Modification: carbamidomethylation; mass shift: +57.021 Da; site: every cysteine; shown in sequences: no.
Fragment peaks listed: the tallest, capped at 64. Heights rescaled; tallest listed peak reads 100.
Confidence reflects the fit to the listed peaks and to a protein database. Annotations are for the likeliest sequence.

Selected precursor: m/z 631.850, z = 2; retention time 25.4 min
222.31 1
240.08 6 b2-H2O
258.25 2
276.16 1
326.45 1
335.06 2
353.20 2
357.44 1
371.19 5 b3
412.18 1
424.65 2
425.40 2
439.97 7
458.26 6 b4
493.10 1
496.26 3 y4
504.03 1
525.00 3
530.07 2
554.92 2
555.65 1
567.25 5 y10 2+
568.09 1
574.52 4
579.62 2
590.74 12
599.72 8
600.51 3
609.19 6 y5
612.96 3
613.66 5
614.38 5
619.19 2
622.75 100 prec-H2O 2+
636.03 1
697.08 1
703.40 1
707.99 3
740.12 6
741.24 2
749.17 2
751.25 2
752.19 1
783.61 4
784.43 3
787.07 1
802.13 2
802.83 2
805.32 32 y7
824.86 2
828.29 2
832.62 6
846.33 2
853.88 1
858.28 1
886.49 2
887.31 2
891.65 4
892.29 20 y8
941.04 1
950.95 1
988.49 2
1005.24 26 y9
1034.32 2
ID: EKLSPVLAM(ox)MK, probability 55% / EKLSPVLAMM(ox)K, probability 45%
Protein: Aldehyde-alcohol dehydrogenase (C8U37_1337, A0A2T5I843); Protein positions: 349-359; Measured neutral mass: 1261.685 Da

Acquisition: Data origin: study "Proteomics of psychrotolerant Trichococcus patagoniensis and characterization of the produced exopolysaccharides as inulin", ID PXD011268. Species of origin: Trichococcus patagoniensis. Recorded for this sample: strain: DSM 18806T; material: cells; treatment: growth at 0 °C; extract: French press lysate, in-gel tryptic digest; fraction: gel slice a. Cleaved with trypsin. Fragment spectra were generated by CID and measured on LTQ Orbitrap. Fragments were measured at unit resolution, so match them within 0.5 m/z.